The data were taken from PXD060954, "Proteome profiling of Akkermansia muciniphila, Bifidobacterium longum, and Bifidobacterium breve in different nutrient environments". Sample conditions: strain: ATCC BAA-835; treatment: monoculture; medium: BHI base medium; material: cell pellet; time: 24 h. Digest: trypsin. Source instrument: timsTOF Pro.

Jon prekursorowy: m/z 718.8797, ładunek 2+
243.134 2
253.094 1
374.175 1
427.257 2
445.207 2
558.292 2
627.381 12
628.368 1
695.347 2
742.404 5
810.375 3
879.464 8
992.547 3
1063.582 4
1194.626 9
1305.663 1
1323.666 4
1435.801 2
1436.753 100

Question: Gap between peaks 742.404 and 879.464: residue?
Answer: The residue matching the gap of 137.060 is histidine (H), residue mass 137.059.

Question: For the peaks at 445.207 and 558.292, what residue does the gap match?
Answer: Between the peaks lies a gap of 113.085, matching leucine or isoleucine (L/I), for which the residue mass is 113.084.

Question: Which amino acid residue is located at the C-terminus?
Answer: R = arginine.

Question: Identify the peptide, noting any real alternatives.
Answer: IEMALHDPEILR, 0.99

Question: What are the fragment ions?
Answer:
243.134 → b2
374.175 → b3
445.207 → b4
558.292 → b5
627.381 → y5
695.347 → b6
742.404 → y6
810.375 → b7
879.464 → y7
992.547 → y8
1063.582 → y9
1194.626 → y10
1305.663 → y11-H2O
1323.666 → y11
1436.753 → parent

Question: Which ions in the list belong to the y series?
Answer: y5, y6, y7, y8, y9, y10 and y11.